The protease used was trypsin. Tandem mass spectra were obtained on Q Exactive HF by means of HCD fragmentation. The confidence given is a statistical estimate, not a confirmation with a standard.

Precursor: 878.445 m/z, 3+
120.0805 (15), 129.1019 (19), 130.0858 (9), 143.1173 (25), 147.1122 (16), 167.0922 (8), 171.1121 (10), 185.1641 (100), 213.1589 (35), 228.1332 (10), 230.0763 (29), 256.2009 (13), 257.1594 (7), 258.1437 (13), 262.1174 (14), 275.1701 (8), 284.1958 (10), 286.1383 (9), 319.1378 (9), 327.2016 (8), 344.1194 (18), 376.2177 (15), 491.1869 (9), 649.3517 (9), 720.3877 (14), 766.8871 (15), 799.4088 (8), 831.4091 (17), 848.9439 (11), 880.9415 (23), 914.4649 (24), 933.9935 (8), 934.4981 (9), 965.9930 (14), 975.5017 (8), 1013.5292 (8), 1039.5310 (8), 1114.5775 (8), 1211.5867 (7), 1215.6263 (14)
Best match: VINDNFGIVEGLM[+15.9949]TTVH[+57.0215]ATTATQK
Confidence: 90%
Modifications: oxidation on M13 and carbamidomethylation on H17
Chemical formula: C113H185N31O39S
Theoretical neutral mass: 2632.3167 Da
Share of listed intensity explained: 92%
Bonds covered: 16 of 23
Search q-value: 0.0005
Precursor neutral mass: 2632.313 Da
Residues the ladder does not order: V1-I2, D4-N5, G7-I8, G11-M13, T19-A21
Identified fragments: 120.0805 immonium F | 129.1019 y1-H2O | 130.0858 y1-NH3 | 143.1173 int(GI-CO) | 147.1122 y1 | 171.1121 int(GI) | 185.1641 a2 | 213.1589 b2 | 228.1332 int(IN) | 230.0763 int(ND) | 257.1594 y2-H2O | 258.1437 y2-NH3 | 262.1174 int(NF) | 275.1701 y2 | 286.1383 int(VEG) | 319.1378 int(NFG) | 327.2016 b3 | 344.1194 int(NDN) | 376.2177 y3 | 491.1869 int(NDNF) | 649.3517 y6 | 720.3877 y7 | 766.8871 y14^2 | 799.4088 y15-CH4SO^2 | 831.4091 y15^2 | 848.9439 y16-CH4SO^2 | 880.9415 y16^2 | 914.4649 y8 | 933.9935 y18-CH4SO^2 | 934.4981 y18-CH4SO^2+i | 965.9930 y18^2 | 1013.5292 y9 | 1039.5310 y19^2 | 1114.5775 y10 | 1215.6263 y11